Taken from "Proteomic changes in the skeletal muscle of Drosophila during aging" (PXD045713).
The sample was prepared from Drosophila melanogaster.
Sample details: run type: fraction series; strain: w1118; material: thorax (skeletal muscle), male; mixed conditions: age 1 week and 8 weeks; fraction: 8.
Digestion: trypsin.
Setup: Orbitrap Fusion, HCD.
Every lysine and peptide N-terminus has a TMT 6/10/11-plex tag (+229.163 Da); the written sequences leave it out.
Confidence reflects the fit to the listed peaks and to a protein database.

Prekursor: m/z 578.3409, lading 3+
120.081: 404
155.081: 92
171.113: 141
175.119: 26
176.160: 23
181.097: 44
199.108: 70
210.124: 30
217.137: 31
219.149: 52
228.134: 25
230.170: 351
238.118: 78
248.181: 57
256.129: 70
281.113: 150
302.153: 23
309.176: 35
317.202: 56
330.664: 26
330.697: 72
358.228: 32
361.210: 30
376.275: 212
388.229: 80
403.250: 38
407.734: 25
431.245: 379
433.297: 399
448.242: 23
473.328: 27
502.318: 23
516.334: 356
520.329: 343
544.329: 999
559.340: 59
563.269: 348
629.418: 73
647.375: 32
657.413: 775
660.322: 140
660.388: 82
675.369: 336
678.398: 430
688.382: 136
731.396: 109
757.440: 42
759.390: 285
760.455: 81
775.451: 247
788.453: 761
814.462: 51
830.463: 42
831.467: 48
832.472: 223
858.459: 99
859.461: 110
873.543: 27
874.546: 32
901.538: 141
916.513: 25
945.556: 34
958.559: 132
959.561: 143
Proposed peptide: SNIIMLGPTGSGK
Chance of being right: 99%
Modifications: only the fixed ones; Precursor error: +2.9 ppm; Share of listed intensity explained: 73%; Bond coverage: 11 of 12; Organism: Drosophila melanogaster; Measured neutral mass: 1732.001 Da
Fragment ions: 376.28: y1 +K | 433.30: y2 +G | 520.33: y3 +S | 678.40: y5 +TG | 775.45: y6 +P | 388.23: y6++ | 832.47: y7 +G | 945.56: y8 +L | 317.20: b1 +S | 431.25: b2 +N | 544.33: b3 +I | 657.41: b4 +I | 788.45: b5 +M | 901.54: b6 +L | 958.56: b7 +G | 502.32: y3-H2O | 559.34: y4-H2O | 660.39: y5-H2O | 330.70: y5-H2O++ | 757.44: y6-H2O | 814.46: y7-H2O | 407.73: y7-H2O++ | 403.25: a2 | 516.33: a3 | 629.42: a4 | 760.46: a5 | 873.54: a6 | 155.08: GP internal | 171.11: LG internal | 181.10: PT-H2O internal | 199.11: PT internal | 228.13: NI internal | 238.12: GPT-H2O internal | 256.13: GPT internal | 302.15: MLG internal | 230.17: whole tag | 959.56: b7 iso1